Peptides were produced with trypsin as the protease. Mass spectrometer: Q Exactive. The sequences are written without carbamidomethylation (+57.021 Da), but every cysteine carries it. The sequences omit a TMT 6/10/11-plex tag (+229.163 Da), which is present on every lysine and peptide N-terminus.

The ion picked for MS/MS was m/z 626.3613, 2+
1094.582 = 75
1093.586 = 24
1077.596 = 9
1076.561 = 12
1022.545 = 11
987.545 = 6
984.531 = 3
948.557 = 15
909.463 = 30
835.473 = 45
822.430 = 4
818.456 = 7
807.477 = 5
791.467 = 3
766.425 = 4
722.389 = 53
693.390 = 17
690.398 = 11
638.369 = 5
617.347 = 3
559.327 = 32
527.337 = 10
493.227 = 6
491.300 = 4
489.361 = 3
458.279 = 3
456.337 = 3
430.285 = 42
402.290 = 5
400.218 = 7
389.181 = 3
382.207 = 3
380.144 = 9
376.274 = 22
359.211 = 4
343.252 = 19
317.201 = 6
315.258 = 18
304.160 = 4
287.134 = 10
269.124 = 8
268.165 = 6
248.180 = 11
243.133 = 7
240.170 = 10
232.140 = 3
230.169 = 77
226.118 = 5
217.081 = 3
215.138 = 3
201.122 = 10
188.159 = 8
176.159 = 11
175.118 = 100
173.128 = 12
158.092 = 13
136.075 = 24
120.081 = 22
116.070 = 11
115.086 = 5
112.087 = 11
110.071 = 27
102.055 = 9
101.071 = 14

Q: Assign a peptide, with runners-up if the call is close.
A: ISEYLLER
Confidence in the match: very strong

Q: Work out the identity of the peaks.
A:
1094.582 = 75 ?
1093.586 = 24 ?
1077.596 = 9 b7
1076.561 = 12 ?
1022.545 = 11 ?
987.545 = 6 ?
984.531 = 3 ?
948.557 = 15 b6
909.463 = 30 y7
835.473 = 45 b5
822.430 = 4 y6
818.456 = 7 ?
807.477 = 5 a5
791.467 = 3 ?
766.425 = 4 ?
722.389 = 53 b4
693.390 = 17 y5
690.398 = 11 ?
638.369 = 5 ?
617.347 = 3 p-H2O++
559.327 = 32 b3
527.337 = 10 ?
493.227 = 6 internal-SEYL
491.300 = 4 ?
489.361 = 3 ?
458.279 = 3 ?
456.337 = 3 ?
430.285 = 42 b2
402.290 = 5 a2
400.218 = 7 y3-NH3
389.181 = 3 ?
382.207 = 3 ?
380.144 = 9 internal-SEY
376.274 = 22 ?
359.211 = 4 ?
343.252 = 19 b1
317.201 = 6 ?
315.258 = 18 a1
304.160 = 4 y2
287.134 = 10 y2-NH3
269.124 = 8 ?
268.165 = 6 ?
248.180 = 11 ?
243.133 = 7 internal-LE
240.170 = 10 ?
232.140 = 3 ?
230.169 = 77 cleaved tag
226.118 = 5 ?
217.081 = 3 internal-SE
215.138 = 3 internal-LE-CO
201.122 = 10 ?
188.159 = 8 ?
176.159 = 11 ?
175.118 = 100 y1
173.128 = 12 ?
158.092 = 13 y1-NH3
136.075 = 24 imm Y
120.081 = 22 ?
116.070 = 11 ?
115.086 = 5 ?
112.087 = 11 imm R-NH3
110.071 = 27 ?
102.055 = 9 imm E
101.071 = 14 ?

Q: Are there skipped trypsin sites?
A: Count: 0.